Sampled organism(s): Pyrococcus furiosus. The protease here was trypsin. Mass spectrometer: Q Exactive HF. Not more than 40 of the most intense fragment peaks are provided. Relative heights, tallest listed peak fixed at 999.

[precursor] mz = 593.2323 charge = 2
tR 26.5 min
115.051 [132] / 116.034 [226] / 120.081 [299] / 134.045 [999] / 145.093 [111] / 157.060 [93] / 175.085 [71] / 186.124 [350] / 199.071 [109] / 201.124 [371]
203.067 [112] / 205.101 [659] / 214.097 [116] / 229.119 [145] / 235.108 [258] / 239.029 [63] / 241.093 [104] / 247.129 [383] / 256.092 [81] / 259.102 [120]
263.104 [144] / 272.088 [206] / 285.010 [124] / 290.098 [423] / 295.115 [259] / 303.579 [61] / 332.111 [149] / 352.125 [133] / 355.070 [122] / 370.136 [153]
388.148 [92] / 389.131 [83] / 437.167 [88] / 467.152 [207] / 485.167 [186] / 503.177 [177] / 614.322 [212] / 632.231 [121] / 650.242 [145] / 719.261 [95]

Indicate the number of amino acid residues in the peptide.
12 residues in total.

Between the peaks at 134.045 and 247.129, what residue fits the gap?
For a gap of 113.084, the match is leucine or isoleucine (L/I), with residue mass 113.084.

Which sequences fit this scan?
  GGGSEDFSSDLD, 0.99

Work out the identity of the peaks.
134.045,y(1)
247.129,y(2)
115.051,b(2)
259.102,b(4)
388.148,b(5)
503.177,b(6)
650.242,b(7)
116.034,y(1)-H2O
229.119,y(2)-H2O
241.093,b(4)-H2O
370.136,b(5)-H2O
485.167,b(6)-H2O
632.231,b(7)-H2O
719.261,b(8)-H2O
203.067,internal SD
235.108,internal FS
263.104,internal DF
272.088,internal SSD-H2O
290.098,internal SSD
332.111,internal SED
389.131,internal GSED
437.167,internal DFSS
120.081,Imm-F

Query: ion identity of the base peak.
Peak m/z 134.045 -> y(1): the last residue (D), charge 1+.

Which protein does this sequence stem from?
Thermosome subunit (PFDSM3638_09940, A0A5C0XS07), residues 538 to 549.

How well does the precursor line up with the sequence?
The expected m/z is 593.2307, making the error +2.6 ppm.

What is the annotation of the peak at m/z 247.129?
You are looking at y(2) at m/z 247.129, which corresponds to the last 2 residues (LD), charge 1+.